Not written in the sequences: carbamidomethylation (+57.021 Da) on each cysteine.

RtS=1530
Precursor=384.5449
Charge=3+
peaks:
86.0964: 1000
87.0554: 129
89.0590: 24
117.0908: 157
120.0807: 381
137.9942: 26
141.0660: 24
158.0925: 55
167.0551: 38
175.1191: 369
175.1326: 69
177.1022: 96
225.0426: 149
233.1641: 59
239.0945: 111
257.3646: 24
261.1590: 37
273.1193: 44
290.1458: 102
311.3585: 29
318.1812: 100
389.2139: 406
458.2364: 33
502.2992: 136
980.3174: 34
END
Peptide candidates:
#1 IFGFNALVDR (very strong)
Modified residues: none; Elemental formula: C54H82N14O14; Monoisotopic mass: 1150.6135 Da; Precursor error: -0.5 ppm; Intensity explained: 78%; Bonds covered: 6 of 9; Protein: Urease subunit alpha (ureA, P14916)
Annotated peaks:
86.0964: immonium L/I
389.2139: y3
120.0807: immonium F
175.1191: y1
502.2992: y4
87.0554: immonium N
290.1458: y2
318.1812: b3
233.1641: a2
158.0925: y1-NH3
273.1193: y2-NH3
261.1590: b2

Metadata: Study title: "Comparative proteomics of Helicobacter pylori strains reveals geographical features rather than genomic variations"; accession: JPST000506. Conditions of this sample: organism: Helicobacter pylori. Proteolytic enzyme: trypsin.